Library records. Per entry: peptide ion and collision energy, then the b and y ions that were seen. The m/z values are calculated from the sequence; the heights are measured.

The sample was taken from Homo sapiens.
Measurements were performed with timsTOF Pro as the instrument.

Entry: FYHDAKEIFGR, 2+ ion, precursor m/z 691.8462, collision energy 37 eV
492.293 ... 489 y4+ / 621.336 ... 882 y5+ / 634.262 ... 670 b5+ /
749.430 ... 988 y6+ / 762.357 ... 606 b6+ / 820.468 ... 755 y7+ /
891.400 ... 999 b7+ / 935.495 ... 829 y8+

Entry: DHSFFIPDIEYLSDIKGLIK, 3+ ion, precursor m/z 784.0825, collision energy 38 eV
253.093 ... 777 b2+ / 260.197 ... 555 y2+ / 340.125 ... 694 b3+ /
373.281 ... 122 y3+ / 393.758 ... 250 y7++ / 430.302 ... 549 y4+ /
487.194 ... 539 b4+ / 493.816 ... 616 y9++ / 536.759 ... 649 b9++ /
558.397 ... 539 y5+ / 575.348 ... 660 y10++ / 601.280 ... 439 b10++ /
634.262 ... 999 b5+ / 639.869 ... 511 y11++ / 671.481 ... 111 y6+ /
682.812 ... 494 b11++ / 696.411 ... 522 y12++ / 747.346 ... 821 b6+ /
782.870 ... 166 b13++ / 786.508 ... 400 y7+ / 802.451 ... 328 y14++ /
844.399 ... 488 b7+ / 873.540 ... 555 y8+ / 896.925 ... 383 b15++ /
932.527 ... 322 y16++ / 959.426 ... 216 b8+ / 986.624 ... 805 y9+ /
1006.061 ... 283 y17++ / 1046.025 ... 566 b18++ / 1049.577 ... 599 y18++ /
1072.510 ... 244 b9+ / 1149.688 ... 511 y10+ / 1201.552 ... 505 b10+ /
1278.730 ... 261 y11+ / 1364.616 ... 255 b11+ / 1477.700 ... 283 b12+

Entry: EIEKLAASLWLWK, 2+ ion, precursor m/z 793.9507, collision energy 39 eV
333.192 ... 999 y2+ / 613.356 ... 818 b5+ / 632.355 ... 219 y4+ /
832.472 ... 409 y6+ / 903.509 ... 114 y7+ / 974.546 ... 523 y8+ /
1087.630 ... 523 y9+

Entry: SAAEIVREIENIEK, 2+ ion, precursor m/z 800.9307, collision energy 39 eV
276.155 ... 884 y2+ / 359.156 ... 628 b4+ / 389.239 ... 840 y3+ /
503.282 ... 999 y4+ / 632.325 ... 619 y5+ / 727.410 ... 336 b7+ /
745.409 ... 583 y6+ / 856.452 ... 813 b8+ / 874.452 ... 416 y7+ /
969.536 ... 654 b9+ / 1030.553 ... 416 y8+ / 1098.579 ... 566 b10+ /
1212.622 ... 628 b11+ / 1325.706 ... 371 b12+ / 1454.749 ... 230 b13+

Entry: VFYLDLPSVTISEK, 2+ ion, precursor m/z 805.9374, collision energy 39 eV
363.187 ... 401 y3+ / 410.207 ... 999 b3+ / 577.319 ... 644 y5+ /
638.318 ... 421 b5+ / 676.388 ... 552 y6+ / 751.403 ... 322 b6+ /
860.472 ... 631 y8+ / 935.487 ... 605 b8+ / 973.556 ... 440 y9+ /
1088.583 ... 447 y10+ / 1201.667 ... 638 y11+ / 1364.731 ... 624 y12+

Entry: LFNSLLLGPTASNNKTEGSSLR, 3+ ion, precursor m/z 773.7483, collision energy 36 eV
462.235 ... 604 b4+ / 575.319 ... 369 b5+ / 648.331 ... 470 y6+ /
688.403 ... 604 b6+ / 731.368 ... 923 y14++ / 759.879 ... 999 y15++ /
816.421 ... 764 y16++ / 858.508 ... 789 b8+ / 872.963 ... 688 y17++ /
929.489 ... 814 b18++ / 929.505 ... 369 y18++ / 973.005 ... 529 b19++ /
973.021 ... 714 y19++ / 1030.043 ... 537 y20++ / 1263.629 ... 311 y12+

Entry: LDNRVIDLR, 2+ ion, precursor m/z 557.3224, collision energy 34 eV
288.203 ... 858 y2+ / 403.230 ... 999 y3+ / 499.262 ... 460 b4+ /
516.314 ... 177 y4+ / 598.331 ... 637 b5+ / 615.382 ... 583 y5+ /
711.415 ... 380 b6+ / 826.442 ... 645 b7+ / 939.526 ... 513 b8+

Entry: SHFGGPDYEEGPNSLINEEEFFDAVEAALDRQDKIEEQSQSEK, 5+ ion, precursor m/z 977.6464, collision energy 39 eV
372.167 ... 682 b3+ / 431.180 ... 650 b8++ / 486.210 ... 519 b5+ /
495.701 ... 393 b9++ / 560.223 ... 333 b10++ / 578.278 ... 202 y5+ /
603.304 ... 355 y10++ / 637.260 ... 480 b12++ / 694.281 ... 328 b13++ /
698.289 ... 197 b7+ / 737.797 ... 431 b14++ / 794.339 ... 644 b15++ /
802.897 ... 737 y13++ / 850.881 ... 371 b16++ / 861.353 ... 999 b8+ /
916.953 ... 475 y15++ / 952.471 ... 557 y16++ / 987.990 ... 431 y17++ /
990.395 ... 279 b9+ / 1077.506 ... 126 y9+ / 1101.467 ... 322 b20++ /
1102.046 ... 415 y19++ / 1119.438 ... 153 b10+ / 1137.564 ... 410 y20++ /
1175.001 ... 410 b21++ / 1176.459 ... 49 b11+ / 1195.078 ... 475 y21++ /
1205.601 ... 442 y10+ / 1268.612 ... 491 y22++ / 1387.555 ... 126 b13+

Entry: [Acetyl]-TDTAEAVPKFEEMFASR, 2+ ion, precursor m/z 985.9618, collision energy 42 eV
360.140 ... 999 b3+ / 431.177 ... 641 b4+ / 560.220 ... 422 b5+ /
611.297 ... 747 y5+ / 631.257 ... 414 b6+ / 730.325 ... 690 b7+ /
1016.451 ... 487 y8+ / 1144.546 ... 479 y9+ / 1241.598 ... 390 y10+

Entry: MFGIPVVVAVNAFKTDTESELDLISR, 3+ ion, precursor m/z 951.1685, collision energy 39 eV
262.151 ... 446 y2+ / 279.116 ... 129 b2+ / 336.138 ... 630 b3+ /
449.222 ... 229 b4+ / 488.319 ... 192 y4+ / 546.274 ... 472 b5+ /
645.343 ... 284 b6+ / 716.430 ... 317 y6+ / 753.886 ... 291 y13++ /
843.480 ... 125 b8+ / 914.517 ... 188 b9+ / 932.505 ... 236 y8+ /
969.494 ... 269 y17++ / 1005.013 ... 332 y18++ / 1054.547 ... 203 y19++ /
1104.081 ... 347 y20++ / 1153.616 ... 365 y21++ / 1162.595 ... 147 y10+ /
1202.142 ... 999 y22++ / 1258.684 ... 409 y23++ / 1277.622 ... 254 y11+ /
1287.195 ... 232 y24++ / 1378.670 ... 166 y12+

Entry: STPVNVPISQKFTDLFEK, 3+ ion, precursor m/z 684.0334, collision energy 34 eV
276.155 ... 423 y2+ / 423.224 ... 368 y3+ / 514.277 ... 613 y8++ /
536.308 ... 564 y4+ / 621.822 ... 429 y10++ / 651.335 ... 435 y5+ /
678.364 ... 705 y11++ / 726.890 ... 362 y12++ / 752.383 ... 374 y6+ /
776.424 ... 539 y13++ / 814.438 ... 411 b15++ / 833.446 ... 607 y14++ /
882.980 ... 441 y15++ / 899.451 ... 374 y7+ / 931.507 ... 999 y16++ /
1027.546 ... 251 y8+ / 1155.604 ... 282 y9+ / 1242.636 ... 116 y10+ /
1452.773 ... 355 y12+

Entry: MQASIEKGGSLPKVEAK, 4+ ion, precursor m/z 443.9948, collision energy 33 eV
218.150 ... 689 y2+ / 347.193 ... 999 y3+ / 446.261 ... 669 y4+ /
671.409 ... 572 y6+ / 928.546 ... 815 y9+ / 985.568 ... 727 y10+

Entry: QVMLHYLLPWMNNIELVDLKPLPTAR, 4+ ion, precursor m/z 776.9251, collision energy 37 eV
359.175 ... 787 b3+ / 443.236 ... 959 b7++ / 444.257 ... 585 y4+ /
472.259 ... 999 b4+ / 499.778 ... 999 b8++ / 548.305 ... 575 b9++ /
609.318 ... 646 b5+ / 611.880 ... 999 y11++ / 654.393 ... 999 y6+ /
676.401 ... 676 y12++ / 732.943 ... 989 y13++ / 763.886 ... 868 b12++ /
772.381 ... 787 b6+ / 782.488 ... 585 y7+ / 789.964 ... 575 y14++ /
846.986 ... 444 y15++ / 885.465 ... 464 b7+ / 895.572 ... 182 y8+ /
912.506 ... 696 y16++ / 998.513 ... 414 b16++ / 998.549 ... 525 b8+ /
1005.546 ... 949 y17++ / 1010.599 ... 515 y9+ / 1054.072 ... 928 y18++ /
1110.614 ... 182 y19++ / 1281.681 ... 797 b10+ / 1578.921 ... 525 y14+

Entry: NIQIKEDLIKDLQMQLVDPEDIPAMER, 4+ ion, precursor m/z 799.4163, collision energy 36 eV
356.193 ... 154 b3+ / 435.202 ... 317 y3+ / 469.277 ... 194 b4+ /
506.239 ... 286 y4+ / 529.253 ... 599 y9++ / 586.766 ... 999 y10++ /
598.356 ... 136 b10++ / 603.292 ... 590 y5+ / 716.376 ... 312 y6+ /
726.414 ... 357 b6+ / 776.441 ... 449 b13++ / 831.403 ... 286 y7+ /
841.441 ... 357 b7+ / 841.961 ... 396 b14++ / 905.990 ... 493 b15++ /
954.525 ... 185 b8+ / 960.445 ... 220 y8+ / 962.532 ... 427 b16++ /
1012.066 ... 365 b17++ / 1057.498 ... 163 y9+ / 1067.609 ... 211 b9+ /
1069.580 ... 269 b18++ / 1172.525 ... 290 y10+ / 1195.704 ... 220 b10+ /
1240.141 ... 312 b21++ / 1384.678 ... 207 y12+